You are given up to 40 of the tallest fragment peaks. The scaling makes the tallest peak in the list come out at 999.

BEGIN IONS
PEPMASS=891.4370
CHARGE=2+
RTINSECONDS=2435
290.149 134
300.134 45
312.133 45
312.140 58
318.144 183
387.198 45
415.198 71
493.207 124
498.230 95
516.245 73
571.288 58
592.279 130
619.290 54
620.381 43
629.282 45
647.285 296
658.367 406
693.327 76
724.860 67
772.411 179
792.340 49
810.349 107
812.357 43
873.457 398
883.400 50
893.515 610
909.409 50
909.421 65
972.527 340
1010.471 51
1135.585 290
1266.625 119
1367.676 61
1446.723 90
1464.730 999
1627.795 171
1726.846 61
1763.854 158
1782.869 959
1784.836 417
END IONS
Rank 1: GPYPTMYVTNPWTVR, probability 99%
Monoisotopic mass: 1780.8607 Da
Mass error: -0.7 ppm
Share of listed intensity explained: 61%
Bonds covered: 9 of 14
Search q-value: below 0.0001
Organism: Caulobacter vibrioides
Neutral mass: 1780.859 Da
Fragment annotation:
658.367  y5
772.411  y6
873.457  y7
972.527  y8
1135.585  y9
1266.625  y10
1367.676  y11
1464.730  y12
1627.795  y13
318.144  b3
415.198  b4
516.245  b5
647.285  b6
810.349  b7
909.421  b8
1010.471  b9
1446.723  y12-H2O
300.134  b3-H2O
498.230  b5-H2O
792.340  b7-H2O
290.149  a3
619.290  a6
592.279  internal-PTMYV
693.327  internal-PTMYVT

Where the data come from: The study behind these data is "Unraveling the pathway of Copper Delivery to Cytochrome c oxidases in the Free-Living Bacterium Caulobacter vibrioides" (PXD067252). This sample is of Caulobacter vibrioides NA1000 origin. Conditions of this sample: strain: NA1000; material: whole cells. Digestion protease: trypsin. The instrument used was timsTOF Pro.